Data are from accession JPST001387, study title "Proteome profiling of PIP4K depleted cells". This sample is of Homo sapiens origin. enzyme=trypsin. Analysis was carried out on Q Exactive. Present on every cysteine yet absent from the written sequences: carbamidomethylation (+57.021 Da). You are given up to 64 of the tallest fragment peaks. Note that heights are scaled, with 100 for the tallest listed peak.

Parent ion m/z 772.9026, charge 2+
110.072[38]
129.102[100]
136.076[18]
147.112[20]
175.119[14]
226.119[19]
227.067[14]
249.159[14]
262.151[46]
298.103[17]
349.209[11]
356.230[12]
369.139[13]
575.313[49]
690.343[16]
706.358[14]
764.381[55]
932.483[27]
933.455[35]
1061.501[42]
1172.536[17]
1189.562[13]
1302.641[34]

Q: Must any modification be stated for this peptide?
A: None.

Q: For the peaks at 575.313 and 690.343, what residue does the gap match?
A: The match is aspartate (D): gap 115.030, residue mass 115.027.

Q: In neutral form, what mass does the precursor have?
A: Using (m/z − 1.00728) × 2, the mass is 1543.791 Da.

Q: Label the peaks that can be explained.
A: y1 (175.119), y2 (262.151), y5 (575.313), y6 (690.343), y8 (932.483), y9 (1061.501), y10 (1189.562), y11 (1302.641), b3 (356.230), y10-NH3 (1172.536), b2-NH3 (226.119), precursor-NH3^2+ (764.381)

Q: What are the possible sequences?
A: KNLQEEIDALESR
Match confidence: 99%